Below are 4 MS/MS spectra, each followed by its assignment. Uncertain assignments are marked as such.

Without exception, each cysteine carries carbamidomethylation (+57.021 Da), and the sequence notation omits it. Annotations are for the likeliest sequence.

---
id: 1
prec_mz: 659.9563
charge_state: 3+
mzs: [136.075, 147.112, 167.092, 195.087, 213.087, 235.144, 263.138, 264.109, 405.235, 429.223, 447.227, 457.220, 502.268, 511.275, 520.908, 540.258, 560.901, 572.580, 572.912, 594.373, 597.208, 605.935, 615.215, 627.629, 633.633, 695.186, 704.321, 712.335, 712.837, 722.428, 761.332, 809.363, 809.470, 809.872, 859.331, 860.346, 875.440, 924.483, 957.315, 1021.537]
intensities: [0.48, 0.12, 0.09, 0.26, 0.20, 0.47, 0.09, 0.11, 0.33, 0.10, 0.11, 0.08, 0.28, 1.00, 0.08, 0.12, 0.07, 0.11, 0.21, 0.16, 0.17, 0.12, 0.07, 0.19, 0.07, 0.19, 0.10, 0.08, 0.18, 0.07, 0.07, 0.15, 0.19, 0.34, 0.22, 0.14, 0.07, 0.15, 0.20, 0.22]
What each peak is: 147.112 y1 +K; 594.373 y4 +YRK; 722.428 y5 +Q; 809.470 y6 +S; 405.235 y6^2+; 924.483 y7 +D; 1021.537 y8 +P; 511.275 y8^2+; 761.332 y12^2+; 572.580 y14^3+ +GH; 263.138 b2 +YV; 457.220 b4 +GH; 957.315 b8; 502.268 y8-18^2+; 712.335 y12-98^2+; 809.363 y14-98^2+; 859.331 b8-98; 235.144 a2; 429.223 a4; 167.092 internal GH-28; 195.087 internal GH; 213.087 internal DP; 136.075 immonium Y; 572.912 y14^3+ isotope; 860.346 b8-98 isotope
Candidate: YVGHS(ph)MSDPDSQYRKK, 60%; or YVGHSMS(ph)DPDSQYRKK, 40%

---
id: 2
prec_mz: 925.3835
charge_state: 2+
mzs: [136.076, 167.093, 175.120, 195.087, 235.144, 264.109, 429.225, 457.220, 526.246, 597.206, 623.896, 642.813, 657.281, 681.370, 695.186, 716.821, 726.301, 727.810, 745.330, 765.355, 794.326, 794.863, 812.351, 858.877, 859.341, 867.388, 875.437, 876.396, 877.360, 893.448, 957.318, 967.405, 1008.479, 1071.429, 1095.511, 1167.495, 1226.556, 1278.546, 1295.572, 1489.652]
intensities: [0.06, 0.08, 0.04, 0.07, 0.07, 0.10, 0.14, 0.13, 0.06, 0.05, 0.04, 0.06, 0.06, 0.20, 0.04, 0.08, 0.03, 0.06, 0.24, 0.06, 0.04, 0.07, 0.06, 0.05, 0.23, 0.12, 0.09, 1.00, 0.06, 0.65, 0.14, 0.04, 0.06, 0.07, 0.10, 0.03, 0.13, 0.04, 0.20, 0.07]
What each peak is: 681.370 y5; 893.448 y7 +PD; 1008.479 y8 +D; 1095.511 y9 +S; 1226.556 y10 +M; 794.326 y13^2+ +GHS(ph); 457.220 b4; 957.318 b8; 875.437 y7-18; 1295.572 y11-98; 716.821 y12-98^2+; 1489.652 y13-98; 745.330 y13-98^2+; 794.863 y14-98^2+; 526.246 b5-98; 657.281 b6-98; 859.341 b8-98; 1071.429 b10-98; 235.144 a2; 429.225 a4; 876.396 prec-98^2+; 167.093 internal GH-28; 195.087 internal GH; 136.076 immonium Y
Candidate: YVGHS(ph)MSDPDSQYRK, 99%

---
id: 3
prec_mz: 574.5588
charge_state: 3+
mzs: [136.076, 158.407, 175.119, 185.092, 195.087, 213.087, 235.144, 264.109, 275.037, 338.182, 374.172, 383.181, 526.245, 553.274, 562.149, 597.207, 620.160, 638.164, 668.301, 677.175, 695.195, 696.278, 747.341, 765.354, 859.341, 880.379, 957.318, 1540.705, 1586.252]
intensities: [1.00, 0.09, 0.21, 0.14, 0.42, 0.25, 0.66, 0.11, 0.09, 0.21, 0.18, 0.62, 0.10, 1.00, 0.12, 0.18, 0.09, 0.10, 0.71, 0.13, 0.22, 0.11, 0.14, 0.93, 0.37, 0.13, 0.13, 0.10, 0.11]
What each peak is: 175.119 y1 +R; 338.182 y2 +Y; 553.274 y4 +SQ; 668.301 y5 +D; 765.354 y6 +P; 383.181 y6^2+; 880.379 y7 +D; 957.318 b8; 747.341 y6-18; 374.172 y6-18^2+; 526.245 b5-98; 859.341 b8-98; 235.144 a2; 185.092 internal DP-28; 195.087 internal GH; 213.087 internal DP; 136.076 immonium Y
Candidate: YVGHS(ph)MSDPDSQYR, 70%; or YVGHSMS(ph)DPDSQYR, 25%

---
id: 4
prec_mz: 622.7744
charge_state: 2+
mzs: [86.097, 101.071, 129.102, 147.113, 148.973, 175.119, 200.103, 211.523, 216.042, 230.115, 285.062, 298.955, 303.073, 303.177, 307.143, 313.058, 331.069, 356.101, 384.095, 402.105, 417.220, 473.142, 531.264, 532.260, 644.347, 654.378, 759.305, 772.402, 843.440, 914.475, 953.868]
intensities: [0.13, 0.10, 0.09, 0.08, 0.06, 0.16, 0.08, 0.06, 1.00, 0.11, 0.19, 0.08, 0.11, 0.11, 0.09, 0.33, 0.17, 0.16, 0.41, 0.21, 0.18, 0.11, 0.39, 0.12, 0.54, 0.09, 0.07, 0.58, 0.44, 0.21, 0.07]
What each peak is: 175.119 y1 +R; 303.177 y2 +Q; 417.220 y3 +N; 531.264 y4 +N; 644.347 y5 +L; 772.402 y6 +Q; 843.440 y7 +A; 914.475 y8 +A; 331.069 b2 +Y(ph)S; 402.105 b3 +A; 473.142 b4 +A; 313.058 b2-18; 384.095 b3-18; 216.042 a1; 303.073 a2; 200.103 internal AQ; 230.115 internal SAA; 86.097 immonium L/I; 101.071 immonium Q; 532.260 y4 isotope
Candidate: Y(ph)SAAQLNNQR, 99%

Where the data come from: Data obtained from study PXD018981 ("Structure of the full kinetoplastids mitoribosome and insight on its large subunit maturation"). Species in the dataset: Leishmania tarentolae and Trypanosoma cruzi cruzi. Acquisition was done on Q Exactive.